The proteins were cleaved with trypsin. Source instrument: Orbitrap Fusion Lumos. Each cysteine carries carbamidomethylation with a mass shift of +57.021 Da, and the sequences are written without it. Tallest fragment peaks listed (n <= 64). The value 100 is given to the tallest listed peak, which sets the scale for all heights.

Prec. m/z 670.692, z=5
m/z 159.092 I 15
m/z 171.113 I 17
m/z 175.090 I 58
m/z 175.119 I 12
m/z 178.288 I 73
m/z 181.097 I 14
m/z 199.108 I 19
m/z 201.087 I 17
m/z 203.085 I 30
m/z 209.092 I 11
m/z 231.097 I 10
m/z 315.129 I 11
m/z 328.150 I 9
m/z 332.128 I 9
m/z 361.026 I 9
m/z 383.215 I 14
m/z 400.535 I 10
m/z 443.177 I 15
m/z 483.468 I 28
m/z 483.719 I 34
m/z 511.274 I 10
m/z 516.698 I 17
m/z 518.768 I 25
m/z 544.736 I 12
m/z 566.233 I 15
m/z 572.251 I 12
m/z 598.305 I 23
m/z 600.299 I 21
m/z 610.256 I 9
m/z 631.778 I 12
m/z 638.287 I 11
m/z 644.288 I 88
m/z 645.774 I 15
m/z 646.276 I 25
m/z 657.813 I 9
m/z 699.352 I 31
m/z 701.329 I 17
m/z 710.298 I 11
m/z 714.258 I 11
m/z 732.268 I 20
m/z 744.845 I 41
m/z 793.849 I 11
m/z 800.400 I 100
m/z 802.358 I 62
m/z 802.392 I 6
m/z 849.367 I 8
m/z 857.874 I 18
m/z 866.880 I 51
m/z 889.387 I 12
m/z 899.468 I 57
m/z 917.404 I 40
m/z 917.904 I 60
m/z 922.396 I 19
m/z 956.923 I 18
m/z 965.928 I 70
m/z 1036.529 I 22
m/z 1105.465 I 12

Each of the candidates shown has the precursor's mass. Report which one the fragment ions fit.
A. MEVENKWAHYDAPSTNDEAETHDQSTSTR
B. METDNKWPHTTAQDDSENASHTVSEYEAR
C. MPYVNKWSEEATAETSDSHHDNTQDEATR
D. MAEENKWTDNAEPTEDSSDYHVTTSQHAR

The answer is D.

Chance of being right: 99%
Peak labels:
mz,ion
159.09,Imm-W
171.11,int(PT-CO)
175.09,a2
175.12,y1
181.10,int(PT-H2O)
199.11,int(PT)
201.09,int(AE)
203.09,b2
231.10,int(TE)
315.13,int(NAE)
328.15,int(EPT)
332.13,b3
383.22,y3
400.54,y10(3+)
443.18,int(PTED)
511.27,y4
518.77,y9(2+)
598.31,y5
600.30,y10(2+)
610.26,b10(2+)
644.29,y17(3+)
645.77,b11(2+)
657.81,y11(2+)
699.35,y6
701.33,y12(2+)
710.30,b12(2+)
744.85,y13(2+)
793.85,y14-NH3(2+)
800.40,y7
802.36,y14(2+)
857.87,y15-H2O(2+)
866.88,y15(2+)
889.39,b7
899.47,y8
917.40,y16(2+)
917.90,y16(2+) M+1
956.92,y17-H2O(2+)
965.93,y17(2+)
1036.53,y9
1105.47,b9